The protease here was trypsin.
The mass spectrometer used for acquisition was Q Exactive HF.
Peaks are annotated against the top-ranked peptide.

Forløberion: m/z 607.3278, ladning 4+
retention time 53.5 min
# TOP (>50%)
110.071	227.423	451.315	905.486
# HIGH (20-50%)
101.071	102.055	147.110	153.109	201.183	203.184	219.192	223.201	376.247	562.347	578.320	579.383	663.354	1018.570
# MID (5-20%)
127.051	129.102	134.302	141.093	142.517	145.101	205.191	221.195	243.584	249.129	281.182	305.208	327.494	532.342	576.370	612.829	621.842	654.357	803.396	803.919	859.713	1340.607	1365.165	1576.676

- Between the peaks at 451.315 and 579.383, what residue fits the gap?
  Delta = 128.068; match: glutamine (Q) (residue mass 128.059).

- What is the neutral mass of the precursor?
  Mass (neutral) 2425.282 Da, computed as (m/z − 1.00728) × 4.

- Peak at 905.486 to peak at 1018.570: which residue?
  Subtraction gives 113.084, which matches the residue mass of leucine or isoleucine (L/I) (113.084).

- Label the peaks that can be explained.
  451.315  y1
579.383  y2
376.247  b1
576.370  b3
905.486  b6
1018.570  b7
578.320  b8²⁺
621.842  b9²⁺
803.396  b12²⁺
562.347  y2-NH3
612.829  b9-H2O²⁺
663.354  b10-H2O²⁺
101.071  imm(Q)
102.055  imm(E)
110.071  imm(H)

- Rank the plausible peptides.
  [+304.2054]-ASIVDDIHSTFDELQK[+304.2054]
Reliability: 0.99